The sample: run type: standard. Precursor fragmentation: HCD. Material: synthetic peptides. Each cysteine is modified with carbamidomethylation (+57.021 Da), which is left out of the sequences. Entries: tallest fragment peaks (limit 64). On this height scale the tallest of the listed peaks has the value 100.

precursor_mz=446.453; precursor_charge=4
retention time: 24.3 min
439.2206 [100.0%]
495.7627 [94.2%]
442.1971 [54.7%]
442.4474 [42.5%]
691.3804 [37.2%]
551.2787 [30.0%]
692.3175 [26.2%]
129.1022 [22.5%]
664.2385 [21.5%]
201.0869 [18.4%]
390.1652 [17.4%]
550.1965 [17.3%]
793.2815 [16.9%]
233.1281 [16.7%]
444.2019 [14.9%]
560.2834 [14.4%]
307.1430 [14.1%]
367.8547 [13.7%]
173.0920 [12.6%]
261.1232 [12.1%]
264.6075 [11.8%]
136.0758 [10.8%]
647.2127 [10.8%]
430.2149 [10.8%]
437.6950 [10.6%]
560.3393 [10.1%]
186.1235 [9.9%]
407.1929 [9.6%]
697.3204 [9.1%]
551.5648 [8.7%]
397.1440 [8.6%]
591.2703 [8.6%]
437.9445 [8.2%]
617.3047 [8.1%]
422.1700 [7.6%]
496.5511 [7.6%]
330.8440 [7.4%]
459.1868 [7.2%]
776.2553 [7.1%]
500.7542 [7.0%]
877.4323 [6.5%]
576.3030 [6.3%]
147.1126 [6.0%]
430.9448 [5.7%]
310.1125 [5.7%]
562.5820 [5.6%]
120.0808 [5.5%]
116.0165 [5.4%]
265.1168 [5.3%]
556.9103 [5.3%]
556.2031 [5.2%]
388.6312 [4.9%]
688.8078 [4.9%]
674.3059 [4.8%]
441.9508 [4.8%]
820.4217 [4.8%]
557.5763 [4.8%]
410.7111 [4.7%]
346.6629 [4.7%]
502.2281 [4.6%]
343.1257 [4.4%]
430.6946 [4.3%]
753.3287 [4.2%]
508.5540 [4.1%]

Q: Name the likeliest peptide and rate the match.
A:
  PYECNELGKTFHCK: 99%

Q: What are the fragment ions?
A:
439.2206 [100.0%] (y7²⁺)
495.7627 [94.2%] (y8²⁺)
442.1971 [54.7%] (precursor-NH3⁴⁺)
442.4474 [42.5%] (precursor-NH3⁴⁺ 13C)
691.3804 [37.2%] (n/a)
551.2787 [30.0%] (y9-H2O²⁺)
692.3175 [26.2%] (y5)
129.1022 [22.5%] (y1-H2O)
664.2385 [21.5%] (b5)
201.0869 [18.4%] (n/a)
390.1652 [17.4%] (b3)
550.1965 [17.3%] (b4)
793.2815 [16.9%] (b6)
233.1281 [16.7%] (a2)
444.2019 [14.9%] (y3)
560.2834 [14.4%] (y9²⁺)
307.1430 [14.1%] (y2)
367.8547 [13.7%] (n/a)
173.0920 [12.6%] (n/a)
261.1232 [12.1%] (b2)
264.6075 [11.8%] (n/a)
136.0758 [10.8%] (imm Y)
647.2127 [10.8%] (b5-NH3)
430.2149 [10.8%] (y7-H2O²⁺)
437.6950 [10.6%] (n/a)
560.3393 [10.1%] (n/a)
186.1235 [9.9%] (GK internal)
407.1929 [9.6%] (n/a)
697.3204 [9.1%] (y11²⁺)
551.5648 [8.7%] (n/a)
397.1440 [8.6%] (n/a)
591.2703 [8.6%] (y4)
437.9445 [8.2%] (n/a)
617.3047 [8.1%] (y10²⁺)
422.1700 [7.6%] (n/a)
496.5511 [7.6%] (n/a)
330.8440 [7.4%] (y8³⁺)
459.1868 [7.2%] (n/a)
776.2553 [7.1%] (b6-NH3)
500.7542 [7.0%] (n/a)
877.4323 [6.5%] (y7)
576.3030 [6.3%] (n/a)
147.1126 [6.0%] (y1)
430.9448 [5.7%] (n/a)
310.1125 [5.7%] (n/a)
562.5820 [5.6%] (y13³⁺)
120.0808 [5.5%] (imm F)
116.0165 [5.4%] (n/a)
265.1168 [5.3%] (n/a)
556.9103 [5.3%] (n/a)
556.2031 [5.2%] (n/a)
388.6312 [4.9%] (n/a)
688.8078 [4.9%] (y11-NH3²⁺)
674.3059 [4.8%] (y5-H2O)
441.9508 [4.8%] (precursor-H2O⁴⁺)
820.4217 [4.8%] (n/a)
557.5763 [4.8%] (n/a)
410.7111 [4.7%] (y6²⁺)
346.6629 [4.7%] (y5²⁺)
502.2281 [4.6%] (n/a)
343.1257 [4.4%] (n/a)
430.6946 [4.3%] (n/a)
753.3287 [4.2%] (y12-NH3²⁺)
508.5540 [4.1%] (n/a)